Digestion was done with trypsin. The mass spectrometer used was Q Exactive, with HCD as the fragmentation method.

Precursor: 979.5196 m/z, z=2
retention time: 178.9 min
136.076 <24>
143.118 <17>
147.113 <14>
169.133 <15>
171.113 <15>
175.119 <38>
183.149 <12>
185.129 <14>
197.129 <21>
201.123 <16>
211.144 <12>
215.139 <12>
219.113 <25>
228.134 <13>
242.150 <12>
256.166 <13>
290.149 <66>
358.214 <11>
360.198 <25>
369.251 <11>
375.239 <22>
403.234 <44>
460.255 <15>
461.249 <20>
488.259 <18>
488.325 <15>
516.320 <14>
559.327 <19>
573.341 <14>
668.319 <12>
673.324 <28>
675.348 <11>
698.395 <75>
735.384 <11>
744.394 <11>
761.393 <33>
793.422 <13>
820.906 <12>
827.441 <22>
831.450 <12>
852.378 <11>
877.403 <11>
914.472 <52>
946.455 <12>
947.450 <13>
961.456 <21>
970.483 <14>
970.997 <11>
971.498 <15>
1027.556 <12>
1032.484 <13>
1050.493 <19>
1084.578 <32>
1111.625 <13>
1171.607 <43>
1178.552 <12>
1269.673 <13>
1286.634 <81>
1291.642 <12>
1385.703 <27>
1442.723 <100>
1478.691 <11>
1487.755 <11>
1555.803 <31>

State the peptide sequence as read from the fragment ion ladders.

Precursor at m/z 979.5196 and 2+, hence neutral mass 1957.025 Da.

For the y series, read from the C-terminus and start from water plus a proton (19.018):
y1 175.119: +156.101 = R
y3 360.198: +185.079 = maybe A + N, or G + Q; order not shown
y4 488.259: +128.061 = Q
y6 698.395: +210.136 = maybe L/I + P; order not shown
y7 827.441: +129.046 = E
y8 914.472: +87.031 = S
y9 1027.556: +113.084 = L/I
y10 1084.578: +57.022 = G
y11 1171.607: +87.029 = S
y12 1286.634: +115.027 = D
y13 1385.703: +99.069 = V
y14 1442.723: +57.020 = G
y15 1555.803: +113.080 = L/I
Interval from the last y ion to the full peptide (MH+): 402.23 = an unassigned stretch

b-ion ladder, read starting at the N-terminus, from a single proton (1.007):
b2 219.113: +218.106 = maybe A + F; order not shown
b3 290.149: +71.036 = A
b4 403.234: +113.085 = L/I
b5 516.320: +113.086 = L/I
b6 573.341: +57.021 = G

Together the steps give [218.106]ALLGVDSGLSE[210.136]Q[185.079]R, with each open stretch written as its mass. L = Leu or Ile.

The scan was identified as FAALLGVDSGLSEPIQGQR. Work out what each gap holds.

- FA: calculated 218.106, observed 218.106
- PI: calculated 210.137, observed 210.136
- GQ: calculated 185.080, observed 185.079
Peptide mass: 1957.027 Da (calculated).

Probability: 99%
Labelled peaks: 1442.723 = y14, 1286.634 = y12, 698.395 = y6, 290.149 = b3, 914.472 = y8, 403.234 = b4, 1171.607 = y11, 175.119 = y1, 1084.578 = y10, 1555.803 = y15, 1385.703 = y13, 360.198 = y3, 219.113 = b2, 375.239 = a4, 827.441 = y7, 488.259 = y4, 143.118 = int(LG-CO), 201.123 = int(LS), 971.498 = precursor-NH3++ isotope, 488.325 = a5, 171.113 = int(LG), 573.341 = b6, 185.129 = int(AL), 516.320 = b5, 256.166 = int(AAL), 183.149 = int(PI-CO), 1027.556 = y9, 242.150 = int(IQ), 211.144 = int(PI), 970.997 = precursor-NH3++, 369.251 = int(AALL)